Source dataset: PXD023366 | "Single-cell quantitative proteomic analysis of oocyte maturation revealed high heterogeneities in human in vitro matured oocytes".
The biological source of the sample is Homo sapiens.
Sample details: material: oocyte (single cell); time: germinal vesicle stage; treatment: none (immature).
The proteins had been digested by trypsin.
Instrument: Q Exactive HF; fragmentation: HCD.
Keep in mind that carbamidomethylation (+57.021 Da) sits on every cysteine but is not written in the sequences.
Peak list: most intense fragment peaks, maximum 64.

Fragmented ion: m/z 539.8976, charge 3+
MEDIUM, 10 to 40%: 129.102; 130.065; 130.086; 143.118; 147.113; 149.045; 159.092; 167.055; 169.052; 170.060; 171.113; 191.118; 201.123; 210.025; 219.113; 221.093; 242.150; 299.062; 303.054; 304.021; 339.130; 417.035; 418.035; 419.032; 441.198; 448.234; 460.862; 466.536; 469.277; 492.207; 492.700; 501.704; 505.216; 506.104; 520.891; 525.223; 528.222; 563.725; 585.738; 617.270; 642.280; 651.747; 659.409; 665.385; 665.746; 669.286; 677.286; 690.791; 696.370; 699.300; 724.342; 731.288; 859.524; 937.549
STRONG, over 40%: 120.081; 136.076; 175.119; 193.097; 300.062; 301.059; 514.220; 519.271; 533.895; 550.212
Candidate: GYNIWTGGPDACLR + a calcium ion in place of two protons (+37.947 Da) (site open) - 90%
Source protein: Transducin-like enhancer protein 6 (TLE6, Q9H808)
Position in protein: 431-444
Neutral mass: 1616.671 Da
Fragment ions: [(136.076, "imm(Y)"), (159.092, "imm(W)"), (175.119, "y1"), (193.097, "a2"), (221.093, "b2"), (448.234, "y3"), (466.536, "y12(3+)"), (492.700, "y9(2+)"), (519.271, "y4"), (520.891, "y13(3+)"), (533.895, "p-H2O(3+)"), (585.738, "y10(2+)"), (617.270, "b5-NH3"), (642.280, "y11(2+)"), (690.791, "y12-NH3(2+)"), (699.300, "y12(2+)")]